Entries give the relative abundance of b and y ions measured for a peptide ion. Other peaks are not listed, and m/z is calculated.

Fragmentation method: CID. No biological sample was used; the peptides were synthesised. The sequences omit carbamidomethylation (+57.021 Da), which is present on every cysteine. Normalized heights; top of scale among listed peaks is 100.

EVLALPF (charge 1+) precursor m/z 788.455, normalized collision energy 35
263.139 4 y2
342.202 7 b3
376.223 3 y3
413.239 26 b4
447.260 2 y4
526.324 100 b5
560.344 1 y5
623.376 2 b6

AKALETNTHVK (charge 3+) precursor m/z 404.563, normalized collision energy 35
147.113 8 y1
200.139 21 b2
242.648 7 y4²⁺
246.181 8 y2
257.155 5 b5²⁺
271.176 5 b3
299.669 4 y5²⁺
307.679 9 b6²⁺
350.193 39 y6²⁺
364.701 4 b7²⁺
383.240 25 y3
384.261 26 b4
415.224 15 b8²⁺
471.256 33 y8²⁺
484.288 51 y4
506.775 100 y9²⁺
513.303 32 b5
533.288 29 b10²⁺
570.822 11 y10²⁺
598.331 14 y5
614.351 5 b6
699.378 14 y6
728.394 1 b7
828.421 15 y7
829.441 6 b8

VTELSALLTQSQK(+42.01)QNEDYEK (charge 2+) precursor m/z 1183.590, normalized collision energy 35
439.219 8 y3
443.250 1 b4
554.246 15 y4
601.319 6 b6
683.288 9 y5
714.403 18 b7
797.331 51 y6
827.487 21 b8
883.434 1 y14²⁺
906.971 10 b16²⁺
918.952 1 y15²⁺
925.390 36 y7
928.535 12 b9
962.468 3 y16²⁺
1019.010 5 y17²⁺
1046.016 1 b18²⁺
1056.594 17 b10
1083.532 3 y18²⁺
1095.495 51 y8
1110.537 3 b19²⁺
1143.626 16 b11
1223.554 25 y9
1271.684 9 b12
1310.586 100 y10
1438.645 35 y11
1441.790 32 b13
1539.692 88 y12
1569.848 21 b14
1652.776 36 y13
1683.891 9 b15
1765.860 12 y14
1812.934 15 b16
1836.897 6 y15
1923.929 3 y16
1927.961 8 b17

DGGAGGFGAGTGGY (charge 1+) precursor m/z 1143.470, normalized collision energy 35
397.172 2 y4
454.193 9 y5
525.230 19 y6
562.226 6 b7
582.252 96 y7
619.247 4 b8
690.284 49 b9
729.320 74 y8
747.306 13 b10
786.342 58 y9
843.363 100 y10
848.353 49 b11
905.375 28 b12
914.400 19 y11
962.396 28 b13
971.422 72 y12
1028.443 42 y13